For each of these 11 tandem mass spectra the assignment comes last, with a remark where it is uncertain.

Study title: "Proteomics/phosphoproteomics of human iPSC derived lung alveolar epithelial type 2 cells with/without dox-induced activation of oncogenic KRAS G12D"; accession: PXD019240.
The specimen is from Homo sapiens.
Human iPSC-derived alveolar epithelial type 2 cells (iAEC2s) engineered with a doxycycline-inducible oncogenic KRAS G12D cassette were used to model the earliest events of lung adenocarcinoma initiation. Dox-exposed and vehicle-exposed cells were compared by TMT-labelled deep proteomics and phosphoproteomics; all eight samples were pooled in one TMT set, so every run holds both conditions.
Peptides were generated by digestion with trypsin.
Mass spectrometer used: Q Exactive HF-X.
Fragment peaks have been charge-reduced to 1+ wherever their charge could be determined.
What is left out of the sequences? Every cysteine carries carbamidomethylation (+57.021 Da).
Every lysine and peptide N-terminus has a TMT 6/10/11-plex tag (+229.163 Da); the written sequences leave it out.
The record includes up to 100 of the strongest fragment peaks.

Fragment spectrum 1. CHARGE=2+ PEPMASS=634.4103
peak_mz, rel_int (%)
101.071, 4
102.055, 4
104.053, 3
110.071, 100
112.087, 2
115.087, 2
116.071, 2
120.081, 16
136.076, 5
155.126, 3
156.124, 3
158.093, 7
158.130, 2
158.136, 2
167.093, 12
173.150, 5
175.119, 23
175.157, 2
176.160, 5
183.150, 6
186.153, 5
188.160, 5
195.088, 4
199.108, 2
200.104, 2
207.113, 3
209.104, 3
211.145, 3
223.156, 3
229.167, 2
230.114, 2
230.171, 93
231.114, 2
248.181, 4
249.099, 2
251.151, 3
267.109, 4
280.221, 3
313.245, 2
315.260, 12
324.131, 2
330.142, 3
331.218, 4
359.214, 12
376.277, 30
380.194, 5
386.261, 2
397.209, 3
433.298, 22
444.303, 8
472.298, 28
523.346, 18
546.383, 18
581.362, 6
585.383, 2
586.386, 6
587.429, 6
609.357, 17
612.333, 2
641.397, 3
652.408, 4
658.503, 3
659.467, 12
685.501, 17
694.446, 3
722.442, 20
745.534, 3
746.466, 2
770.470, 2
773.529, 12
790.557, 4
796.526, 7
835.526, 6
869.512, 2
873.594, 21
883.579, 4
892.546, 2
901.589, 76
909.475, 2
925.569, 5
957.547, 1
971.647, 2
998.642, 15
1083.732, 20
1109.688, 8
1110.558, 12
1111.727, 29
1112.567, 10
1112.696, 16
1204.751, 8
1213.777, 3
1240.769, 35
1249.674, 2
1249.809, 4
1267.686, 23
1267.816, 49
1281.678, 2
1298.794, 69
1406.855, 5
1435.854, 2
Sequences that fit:
#1 IEHLIGK, probability 99%
Taxon: Homo sapiens
Neutral mass: 1266.806 Da
Peak labels: 102.055: immonium E; 110.071: immonium H; 230.171: intact tag; 315.260: a1; 376.277: y1; 380.194: int. EHL; 433.298: y2; 444.303: a2; 472.298: b2; 546.383: y3; 581.362: a3; 609.357: b3; 659.467: y4; 694.446: a4; 722.442: b4; 796.526: y5; 835.526: b5; 892.546: b6; 925.569: y6; 1267.816: parent

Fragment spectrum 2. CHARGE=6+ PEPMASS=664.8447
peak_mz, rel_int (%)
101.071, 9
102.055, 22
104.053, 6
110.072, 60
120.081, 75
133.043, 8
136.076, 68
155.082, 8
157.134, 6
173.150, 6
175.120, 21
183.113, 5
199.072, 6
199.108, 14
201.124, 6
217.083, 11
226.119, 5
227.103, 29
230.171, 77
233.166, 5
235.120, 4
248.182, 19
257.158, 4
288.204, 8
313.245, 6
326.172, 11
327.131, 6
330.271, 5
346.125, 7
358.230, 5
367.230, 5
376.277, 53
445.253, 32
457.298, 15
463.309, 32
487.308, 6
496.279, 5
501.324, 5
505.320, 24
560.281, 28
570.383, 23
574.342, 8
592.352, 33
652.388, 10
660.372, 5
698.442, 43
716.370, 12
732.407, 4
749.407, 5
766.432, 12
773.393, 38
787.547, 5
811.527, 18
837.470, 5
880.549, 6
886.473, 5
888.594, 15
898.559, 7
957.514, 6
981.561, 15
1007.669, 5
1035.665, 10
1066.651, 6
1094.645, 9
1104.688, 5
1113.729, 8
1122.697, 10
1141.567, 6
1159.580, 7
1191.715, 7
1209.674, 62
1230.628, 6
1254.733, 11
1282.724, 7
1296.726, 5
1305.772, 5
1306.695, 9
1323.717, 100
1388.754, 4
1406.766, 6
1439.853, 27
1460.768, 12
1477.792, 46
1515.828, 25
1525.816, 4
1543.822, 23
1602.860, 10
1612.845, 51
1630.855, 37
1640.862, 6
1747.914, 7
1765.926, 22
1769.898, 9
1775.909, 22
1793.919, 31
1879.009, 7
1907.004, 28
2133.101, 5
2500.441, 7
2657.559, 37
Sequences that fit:
#1 KCFSIDNPGYEPEVVAVHPGGDTVAIGGVDGNVR, probability 90%
Taxon: Homo sapiens
Neutral mass: 3983.025 Da
Peak labels: 102.055: immonium E; 110.072: immonium H; 120.081: immonium F; 133.043: immonium C(cam); 136.076: immonium Y; 175.120: y1; 230.171: intact tag; 257.158: y2-NH3; 326.172: int. PEV; 327.131: int. DNP; 445.253: y4; 496.279: int. PEVVA; 560.281: y5; 716.370: y7; 773.393: y8; 886.473: y9; 957.514: y10; 981.561: b4; 1066.651: a5; 1094.645: b5; 1209.674: b6; 1306.695: b7-NH3; 1323.717: b7; 1460.768: b9-NH3; 1477.792: b9; 1640.862: b10; 1769.898: b11

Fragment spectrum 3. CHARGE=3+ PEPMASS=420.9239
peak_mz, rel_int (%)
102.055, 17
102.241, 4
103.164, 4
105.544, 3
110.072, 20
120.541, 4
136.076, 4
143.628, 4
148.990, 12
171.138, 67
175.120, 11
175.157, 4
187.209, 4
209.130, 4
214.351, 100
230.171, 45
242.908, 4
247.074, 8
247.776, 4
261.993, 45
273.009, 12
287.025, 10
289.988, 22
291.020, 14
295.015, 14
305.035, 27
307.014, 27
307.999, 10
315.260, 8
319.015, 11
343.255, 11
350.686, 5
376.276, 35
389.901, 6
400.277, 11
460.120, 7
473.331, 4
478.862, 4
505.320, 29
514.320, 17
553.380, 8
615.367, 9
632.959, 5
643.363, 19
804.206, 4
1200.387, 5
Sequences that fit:
#1 IGNELEK, probability 98%
Taxon: Homo sapiens
Neutral mass: 1259.750 Da
Peak labels: 102.055: immonium E; 230.171: intact tag; 315.260: a1; 343.255: b1; 376.276: y1; 400.277: b2; 505.320: y2; 514.320: b3; 615.367: a4; 643.363: b4

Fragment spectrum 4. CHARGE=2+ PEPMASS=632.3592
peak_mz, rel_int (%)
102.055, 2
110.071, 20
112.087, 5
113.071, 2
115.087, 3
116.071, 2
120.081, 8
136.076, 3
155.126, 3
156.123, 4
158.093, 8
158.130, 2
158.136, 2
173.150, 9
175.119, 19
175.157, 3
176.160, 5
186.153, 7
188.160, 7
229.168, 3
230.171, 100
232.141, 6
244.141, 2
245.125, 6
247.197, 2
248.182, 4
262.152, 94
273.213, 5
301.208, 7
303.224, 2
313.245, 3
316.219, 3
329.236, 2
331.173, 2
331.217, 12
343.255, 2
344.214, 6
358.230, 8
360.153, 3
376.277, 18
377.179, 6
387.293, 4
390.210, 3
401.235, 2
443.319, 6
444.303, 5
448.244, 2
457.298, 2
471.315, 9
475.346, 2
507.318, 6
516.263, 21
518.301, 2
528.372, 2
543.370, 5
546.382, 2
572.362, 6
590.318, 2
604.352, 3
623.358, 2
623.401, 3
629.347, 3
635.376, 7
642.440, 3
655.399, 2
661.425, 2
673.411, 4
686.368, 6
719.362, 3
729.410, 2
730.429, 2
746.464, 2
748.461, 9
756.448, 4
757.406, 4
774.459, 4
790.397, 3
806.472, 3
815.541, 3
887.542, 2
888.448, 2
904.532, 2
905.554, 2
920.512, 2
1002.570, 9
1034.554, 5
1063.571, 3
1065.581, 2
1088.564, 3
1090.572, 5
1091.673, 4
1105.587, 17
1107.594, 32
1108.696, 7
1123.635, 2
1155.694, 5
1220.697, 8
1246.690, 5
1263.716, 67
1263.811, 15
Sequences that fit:
#1 NGDLGAMK, probability 90%
Taxon: Homo sapiens
Neutral mass: 1262.704 Da
Peak labels: 230.171: intact tag; 316.219: a1; 344.214: b1; 376.277: y1; 401.235: b2; 507.318: y2; 516.263: b3; 623.358: parent-H2O 2+; 629.347: b4; 635.376: y4; 686.368: b5; 729.410: a6; 748.461: y5; 757.406: b6; 888.448: b7; 920.512: y7; 1263.716: parent

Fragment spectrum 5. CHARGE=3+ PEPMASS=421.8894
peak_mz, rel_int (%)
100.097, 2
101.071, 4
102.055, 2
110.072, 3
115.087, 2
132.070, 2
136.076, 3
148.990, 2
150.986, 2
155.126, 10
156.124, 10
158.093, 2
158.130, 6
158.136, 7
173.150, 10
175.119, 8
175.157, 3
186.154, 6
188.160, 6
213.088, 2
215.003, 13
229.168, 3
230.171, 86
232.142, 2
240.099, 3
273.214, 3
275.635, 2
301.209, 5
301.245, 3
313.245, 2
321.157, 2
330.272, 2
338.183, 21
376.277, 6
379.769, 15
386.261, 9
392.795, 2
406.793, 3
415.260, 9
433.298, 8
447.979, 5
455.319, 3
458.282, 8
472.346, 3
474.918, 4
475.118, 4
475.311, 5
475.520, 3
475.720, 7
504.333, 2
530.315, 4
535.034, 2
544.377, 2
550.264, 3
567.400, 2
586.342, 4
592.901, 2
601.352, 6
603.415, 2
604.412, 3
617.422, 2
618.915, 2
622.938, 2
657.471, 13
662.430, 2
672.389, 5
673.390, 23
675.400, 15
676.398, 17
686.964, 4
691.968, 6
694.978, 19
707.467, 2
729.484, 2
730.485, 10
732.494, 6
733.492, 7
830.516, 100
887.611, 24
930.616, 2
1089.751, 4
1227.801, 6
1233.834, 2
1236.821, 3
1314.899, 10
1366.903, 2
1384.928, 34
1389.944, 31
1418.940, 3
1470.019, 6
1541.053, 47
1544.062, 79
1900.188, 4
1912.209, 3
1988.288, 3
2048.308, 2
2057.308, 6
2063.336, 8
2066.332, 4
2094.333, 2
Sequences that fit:
#1 VEQQPDYR, probability 90%
Taxon: Homo sapiens
Neutral mass: 1262.646 Da
Peak labels: 101.071: immonium Q; 102.055: immonium E; 136.076: immonium Y; 158.093: y1-NH3; 175.119: y1; 230.171: intact tag; 275.635: y4 2+; 301.245: a1; 321.157: y2-NH3; 338.183: y2; 458.282: b2; 550.264: y4; 586.342: b3

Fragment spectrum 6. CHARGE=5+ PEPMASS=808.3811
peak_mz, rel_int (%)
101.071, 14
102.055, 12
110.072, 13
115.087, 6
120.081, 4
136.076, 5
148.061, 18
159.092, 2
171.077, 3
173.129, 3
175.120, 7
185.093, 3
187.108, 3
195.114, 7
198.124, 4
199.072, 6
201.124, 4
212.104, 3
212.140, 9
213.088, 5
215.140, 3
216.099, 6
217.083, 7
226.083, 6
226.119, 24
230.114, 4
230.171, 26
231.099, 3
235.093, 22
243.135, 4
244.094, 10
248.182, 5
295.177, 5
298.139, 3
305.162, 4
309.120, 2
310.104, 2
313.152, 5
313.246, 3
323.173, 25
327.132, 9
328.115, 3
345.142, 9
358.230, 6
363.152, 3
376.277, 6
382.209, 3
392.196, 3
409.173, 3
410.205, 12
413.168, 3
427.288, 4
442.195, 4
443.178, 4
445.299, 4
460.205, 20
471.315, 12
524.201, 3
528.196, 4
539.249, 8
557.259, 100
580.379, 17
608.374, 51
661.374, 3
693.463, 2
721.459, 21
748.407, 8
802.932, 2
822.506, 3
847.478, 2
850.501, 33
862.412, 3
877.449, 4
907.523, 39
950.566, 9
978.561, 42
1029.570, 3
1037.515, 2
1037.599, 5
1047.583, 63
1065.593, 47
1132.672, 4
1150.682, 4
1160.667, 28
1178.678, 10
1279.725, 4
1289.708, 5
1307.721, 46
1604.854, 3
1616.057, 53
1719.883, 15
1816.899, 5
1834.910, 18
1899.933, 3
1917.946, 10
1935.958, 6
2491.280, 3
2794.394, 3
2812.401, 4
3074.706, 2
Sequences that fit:
#1 QLHLEGASLELS(ph)DDDTESKTSDVNETQPPQSE, probability 98%
Taxon: Homo sapiens
Neutral mass: 4036.869 Da
Peak labels: 101.071: immonium Q; 102.055: immonium E; 110.072: immonium H; 148.061: y1; 173.129: int. SL-CO; 195.114: int. PP; 198.124: int. QP-CO; 201.124: int. SL; 212.104: int. TQ-H2O; 213.088: int. TE-H2O; 215.140: int. LE-CO; 216.099: int. QS; 217.083: y2-H2O; 226.083: int. NE-H2O; 226.119: int. QP; 230.114: int. TQ; 230.171: intact tag; 231.099: int. TE; 235.093: y2; 243.135: int. LE; 244.094: int. NE; 313.152: int. PQS; 323.173: int. QPP; 345.142: y3-H2O; 358.230: b1; 363.152: y3; 410.205: int. PPQS; 427.288: int. SK-H2O; 442.195: y4-H2O; 443.178: y4-NH3; 445.299: int. SK; 460.205: y4; 471.315: b2; 539.249: y5-H2O; 557.259: y5; 580.379: a3; 608.374: b3; 661.374: int. KTSD; 693.463: a4; 721.459: b4; 802.932: b13-H3PO4 2+; 822.506: a5; 850.501: b5; 907.523: b6; 950.566: a7; 978.561: b7; 1037.599: a8; 1047.583: b8-H2O; 1065.593: b8; 1150.682: a9; 1160.667: b9-H2O; 1178.678: b9; 1279.725: a10; 1289.708: b10-H2O; 1307.721: b10; 1604.854: b13-H3PO4; 1719.883: b14-H3PO4; 1834.910: b15-H3PO4; 1935.958: b16-H3PO4; 2812.401: b22-H3PO4

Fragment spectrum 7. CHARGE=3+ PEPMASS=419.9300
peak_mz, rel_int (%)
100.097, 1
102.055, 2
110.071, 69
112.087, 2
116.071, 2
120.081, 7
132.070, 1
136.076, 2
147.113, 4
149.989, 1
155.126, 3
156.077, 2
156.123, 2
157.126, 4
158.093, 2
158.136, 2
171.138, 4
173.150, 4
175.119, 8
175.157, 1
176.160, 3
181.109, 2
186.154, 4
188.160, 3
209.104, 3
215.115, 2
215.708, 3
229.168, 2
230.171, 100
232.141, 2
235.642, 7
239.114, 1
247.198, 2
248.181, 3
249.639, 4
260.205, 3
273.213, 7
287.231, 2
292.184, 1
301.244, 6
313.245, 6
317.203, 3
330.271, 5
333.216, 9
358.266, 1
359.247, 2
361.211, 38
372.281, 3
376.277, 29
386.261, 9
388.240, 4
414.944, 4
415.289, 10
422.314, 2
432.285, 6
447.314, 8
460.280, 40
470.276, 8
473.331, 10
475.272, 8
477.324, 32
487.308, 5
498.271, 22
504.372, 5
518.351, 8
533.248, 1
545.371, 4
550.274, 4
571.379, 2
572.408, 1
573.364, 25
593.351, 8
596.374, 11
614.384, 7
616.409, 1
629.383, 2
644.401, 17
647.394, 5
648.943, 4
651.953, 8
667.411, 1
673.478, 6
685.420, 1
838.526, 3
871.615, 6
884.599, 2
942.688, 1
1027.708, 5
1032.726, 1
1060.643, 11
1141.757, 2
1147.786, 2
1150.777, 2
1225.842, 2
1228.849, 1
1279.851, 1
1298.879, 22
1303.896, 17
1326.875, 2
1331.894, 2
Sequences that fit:
#1 MVIAHTK, probability 99%
Taxon: Homo sapiens
Neutral mass: 1256.768 Da
Peak labels: 110.071: immonium H; 230.171: intact tag; 333.216: a1; 358.266: y1-H2O; 359.247: y1-NH3; 361.211: b1; 376.277: y1; 432.285: a2; 460.280: b2; 477.324: y2; 545.371: a3; 573.364: b3; 596.374: y3-H2O; 614.384: y3; 616.409: a4; 644.401: b4; 667.411: y4-H2O; 685.420: y4

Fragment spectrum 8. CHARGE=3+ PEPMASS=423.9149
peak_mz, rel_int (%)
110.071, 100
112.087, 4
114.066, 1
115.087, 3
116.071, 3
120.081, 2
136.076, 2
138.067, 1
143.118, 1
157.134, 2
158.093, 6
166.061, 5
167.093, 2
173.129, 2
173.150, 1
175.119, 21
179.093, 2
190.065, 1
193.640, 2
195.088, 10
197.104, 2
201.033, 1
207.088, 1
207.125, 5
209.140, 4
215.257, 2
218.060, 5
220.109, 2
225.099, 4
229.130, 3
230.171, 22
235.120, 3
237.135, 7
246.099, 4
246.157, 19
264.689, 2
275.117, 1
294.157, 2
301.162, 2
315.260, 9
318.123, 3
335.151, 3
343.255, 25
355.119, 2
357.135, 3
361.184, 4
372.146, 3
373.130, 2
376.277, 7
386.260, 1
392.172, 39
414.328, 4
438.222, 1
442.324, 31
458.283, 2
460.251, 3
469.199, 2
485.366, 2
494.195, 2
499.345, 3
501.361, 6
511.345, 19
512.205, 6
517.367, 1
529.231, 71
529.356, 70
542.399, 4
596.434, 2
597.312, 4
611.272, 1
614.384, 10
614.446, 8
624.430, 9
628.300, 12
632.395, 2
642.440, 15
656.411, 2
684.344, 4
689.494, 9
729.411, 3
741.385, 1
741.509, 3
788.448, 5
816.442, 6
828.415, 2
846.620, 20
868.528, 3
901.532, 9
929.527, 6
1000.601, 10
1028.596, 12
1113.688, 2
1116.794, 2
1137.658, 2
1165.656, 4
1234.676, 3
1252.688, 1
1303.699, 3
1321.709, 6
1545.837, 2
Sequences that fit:
#1 LVSIVHGCR, probability 99%
Taxon: Homo sapiens
Neutral mass: 1268.723 Da
Peak labels: 110.071: immonium H; 112.087: immonium R-NH3; 158.093: y1-NH3; 167.093: int. HG-CO; 175.119: y1; 190.065: int. GC-CO; 195.088: int. HG; 209.140: int. VH-CO; 218.060: int. GC; 230.171: intact tag; 237.135: int. VH; 294.157: int. VHG; 315.260: a1; 318.123: y2-NH3; 335.151: y2; 343.255: b1; 355.119: int. HGC; 392.172: y3; 414.328: a2; 442.324: b2; 501.361: a3; 511.345: b3-H2O; 512.205: y4-NH3; 529.231: y4; 529.356: b3; 611.272: y5-NH3; 614.446: a4; 624.430: b4-H2O; 628.300: y5; 642.440: b4; 741.385: y6; 741.509: b5; 828.415: y7

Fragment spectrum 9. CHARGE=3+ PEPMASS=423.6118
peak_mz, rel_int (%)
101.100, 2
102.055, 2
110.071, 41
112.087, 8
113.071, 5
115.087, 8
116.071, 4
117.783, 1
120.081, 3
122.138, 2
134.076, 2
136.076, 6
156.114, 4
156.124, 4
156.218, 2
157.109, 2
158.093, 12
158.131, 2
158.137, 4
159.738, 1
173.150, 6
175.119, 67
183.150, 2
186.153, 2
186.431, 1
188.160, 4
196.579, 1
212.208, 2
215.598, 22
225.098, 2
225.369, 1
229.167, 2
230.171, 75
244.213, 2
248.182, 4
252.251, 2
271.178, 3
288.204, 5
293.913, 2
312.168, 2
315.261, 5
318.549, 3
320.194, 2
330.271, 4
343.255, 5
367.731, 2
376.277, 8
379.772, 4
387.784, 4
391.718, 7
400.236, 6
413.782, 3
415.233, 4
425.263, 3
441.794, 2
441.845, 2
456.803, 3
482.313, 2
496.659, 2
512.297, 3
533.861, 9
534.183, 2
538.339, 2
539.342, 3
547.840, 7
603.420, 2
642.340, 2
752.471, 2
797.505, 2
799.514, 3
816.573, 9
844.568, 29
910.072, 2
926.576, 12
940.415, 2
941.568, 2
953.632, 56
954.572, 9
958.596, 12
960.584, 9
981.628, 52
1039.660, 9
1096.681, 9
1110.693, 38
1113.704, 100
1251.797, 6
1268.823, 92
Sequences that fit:
#1 LGKSHIR, probability 80%
#2 LGKSHLR, probability 15%
Neutral mass: 1267.814 Da
Peak labels (first sequence): 110.071: immonium H; 112.087: immonium R-NH3; 157.109: y1-H2O; 158.093: y1-NH3; 175.119: y1; 230.171: intact tag; 271.178: y2-NH3; 288.204: y2; 315.261: a1; 343.255: b1; 413.782: b4-H2O 2+; 425.263: y3; 482.313: b5-H2O 2+; 512.297: y4; 539.342: b6-NH3 2+; 816.573: a4; 844.568: b4; 926.576: y6; 953.632: a5; 981.628: b5; 1268.823: parent

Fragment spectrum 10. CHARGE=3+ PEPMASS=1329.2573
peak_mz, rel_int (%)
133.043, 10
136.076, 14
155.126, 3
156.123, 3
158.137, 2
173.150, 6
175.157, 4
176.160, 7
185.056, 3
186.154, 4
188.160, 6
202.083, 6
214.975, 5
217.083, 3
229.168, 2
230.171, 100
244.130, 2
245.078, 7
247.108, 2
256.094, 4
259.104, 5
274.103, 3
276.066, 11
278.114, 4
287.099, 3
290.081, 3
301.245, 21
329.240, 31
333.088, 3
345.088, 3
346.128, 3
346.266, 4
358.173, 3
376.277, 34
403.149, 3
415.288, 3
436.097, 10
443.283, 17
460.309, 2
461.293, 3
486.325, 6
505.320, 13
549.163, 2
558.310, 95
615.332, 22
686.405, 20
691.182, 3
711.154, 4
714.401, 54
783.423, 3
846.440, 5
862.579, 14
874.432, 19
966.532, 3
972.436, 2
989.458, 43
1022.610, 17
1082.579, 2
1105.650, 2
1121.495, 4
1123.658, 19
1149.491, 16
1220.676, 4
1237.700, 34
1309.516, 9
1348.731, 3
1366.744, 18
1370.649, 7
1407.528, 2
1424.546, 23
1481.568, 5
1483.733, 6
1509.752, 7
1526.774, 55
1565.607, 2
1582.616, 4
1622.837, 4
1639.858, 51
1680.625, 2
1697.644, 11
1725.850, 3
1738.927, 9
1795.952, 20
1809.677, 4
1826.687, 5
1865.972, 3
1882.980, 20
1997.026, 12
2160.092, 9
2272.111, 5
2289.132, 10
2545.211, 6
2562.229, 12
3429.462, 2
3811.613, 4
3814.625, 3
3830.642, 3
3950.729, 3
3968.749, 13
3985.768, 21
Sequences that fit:
#1 VNDGVCDCCDGTDEYNSGVICENTCKEK, probability 99%
Taxon: Homo sapiens
Neutral mass: 3984.750 Da
Peak labels: 133.043: immonium C(cam); 136.076: immonium Y; 202.083: int. NS; 217.083: int. TD; 230.171: intact tag; 244.130: int. SGV; 245.078: int. DE; 256.094: int. DGT-H2O; 259.104: int. NSG; 274.103: int. DGT; 276.066: int. CD; 278.114: int. YN; 287.099: int. NDG; 290.081: int. CE; 301.245: a1; 329.240: b1; 333.088: int. CDG; 346.128: int. TDE; 358.173: int. NSGV; 376.277: y1; 403.149: int. GTDE; 415.288: a2; 436.097: int. CDC; 443.283: b2; 505.320: y2; 558.310: b3; 615.332: b4; 686.405: a5; 714.401: b5; 846.440: a6; 862.579: y3; 874.432: b6; 972.436: b7-NH3; 989.458: b7; 1022.610: y4; 1105.650: y5-H2O; 1121.495: a8; 1123.658: y5; 1149.491: b8; 1220.676: y6-NH3; 1237.700: y6; 1309.516: b9; 1348.731: y7-H2O; 1366.744: y7; 1407.528: b10-NH3; 1424.546: b10; 1481.568: b11; 1509.752: y8-NH3; 1526.774: y8; 1582.616: b12; 1622.837: y9-NH3; 1639.858: y9; 1680.625: b13-NH3; 1697.644: b13; 1738.927: y10; 1795.952: y11; 1809.677: b14-NH3; 1826.687: b14; 1882.980: y12; 1997.026: y13; 2160.092: y14; 2272.111: y15-NH3; 2289.132: y15; 2545.211: y18-NH3; 2562.229: y18; 3985.768: parent

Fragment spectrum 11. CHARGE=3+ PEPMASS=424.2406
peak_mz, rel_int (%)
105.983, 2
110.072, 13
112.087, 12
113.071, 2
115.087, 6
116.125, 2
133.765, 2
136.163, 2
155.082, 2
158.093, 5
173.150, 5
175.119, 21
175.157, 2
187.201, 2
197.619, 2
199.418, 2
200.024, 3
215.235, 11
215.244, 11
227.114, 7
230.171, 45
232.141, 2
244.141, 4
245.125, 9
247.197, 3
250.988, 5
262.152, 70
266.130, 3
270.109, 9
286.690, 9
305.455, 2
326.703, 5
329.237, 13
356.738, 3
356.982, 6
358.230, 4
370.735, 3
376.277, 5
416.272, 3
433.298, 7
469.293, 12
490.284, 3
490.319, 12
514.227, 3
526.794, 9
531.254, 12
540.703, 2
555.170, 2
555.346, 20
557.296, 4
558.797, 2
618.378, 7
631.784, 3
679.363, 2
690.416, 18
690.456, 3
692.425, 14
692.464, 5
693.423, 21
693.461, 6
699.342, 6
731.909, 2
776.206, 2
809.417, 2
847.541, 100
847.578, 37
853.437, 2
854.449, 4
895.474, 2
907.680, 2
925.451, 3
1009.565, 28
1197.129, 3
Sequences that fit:
#1 VSRPAPGDSR, probability 99%
Taxon: Homo sapiens
Neutral mass: 1269.700 Da
Peak labels: 112.087: immonium R-NH3; 158.093: y1-NH3; 175.119: y1; 230.171: intact tag; 244.141: y2-H2O; 245.125: y2-NH3; 262.152: y2; 266.130: y5 2+; 270.109: int. PGD; 286.690: b3 2+; 326.703: b4-NH3 2+; 329.237: b1; 370.735: b5 2+; 416.272: b2; 514.227: y5-NH3; 531.254: y5; 555.346: b3-NH3; 699.342: y7; 925.451: y9-NH3; 1009.565: b8